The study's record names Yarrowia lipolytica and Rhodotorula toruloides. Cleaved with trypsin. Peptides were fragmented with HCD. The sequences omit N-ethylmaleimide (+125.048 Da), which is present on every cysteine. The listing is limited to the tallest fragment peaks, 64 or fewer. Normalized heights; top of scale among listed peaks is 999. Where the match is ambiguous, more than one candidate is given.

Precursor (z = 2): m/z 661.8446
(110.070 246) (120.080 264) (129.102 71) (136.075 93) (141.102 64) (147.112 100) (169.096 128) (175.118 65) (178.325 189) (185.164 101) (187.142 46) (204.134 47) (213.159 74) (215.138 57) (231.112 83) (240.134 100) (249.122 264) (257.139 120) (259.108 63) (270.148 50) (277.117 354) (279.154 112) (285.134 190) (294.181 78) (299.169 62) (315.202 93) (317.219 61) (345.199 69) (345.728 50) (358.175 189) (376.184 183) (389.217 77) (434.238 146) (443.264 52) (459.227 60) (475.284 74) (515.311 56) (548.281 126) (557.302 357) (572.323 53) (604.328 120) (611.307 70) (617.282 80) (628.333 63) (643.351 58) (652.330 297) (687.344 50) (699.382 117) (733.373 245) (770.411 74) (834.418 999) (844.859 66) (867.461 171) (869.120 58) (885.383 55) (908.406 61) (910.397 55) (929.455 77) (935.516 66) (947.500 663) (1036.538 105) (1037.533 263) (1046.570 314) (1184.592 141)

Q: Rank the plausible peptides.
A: EFVITEESGIAK
Probability: 99%

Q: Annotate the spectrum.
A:
147.112: y1 +K
475.284: y5
604.328: y6 +E
733.373: y7 +E
834.418: y8 +T
947.500: y9 +I
1046.570: y10 +V
277.117: b2 +EF
376.184: b3 +V
129.102: y1-18
259.108: b2-18
358.175: b3-18
249.122: a2
185.164: int VI-28
187.142: int IT-28
213.159: int VI
215.138: int IT
120.080: immonium F

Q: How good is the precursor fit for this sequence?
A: Calculated m/z 661.8456 implies an error of -1.4 ppm.

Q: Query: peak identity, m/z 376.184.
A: m/z 376.184 = b3; the first 3 residues (EFV), charge 1+.

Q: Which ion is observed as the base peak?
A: You are looking at y8 at m/z 834.418, which corresponds to the last 8 residues (TEESGIAK), charge 1+.

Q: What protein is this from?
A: Alanine--tRNA ligase (ALA1, A0A061AUZ0, Rhodotorula toruloides), residues 738 to 749 (shared; other genes: 1).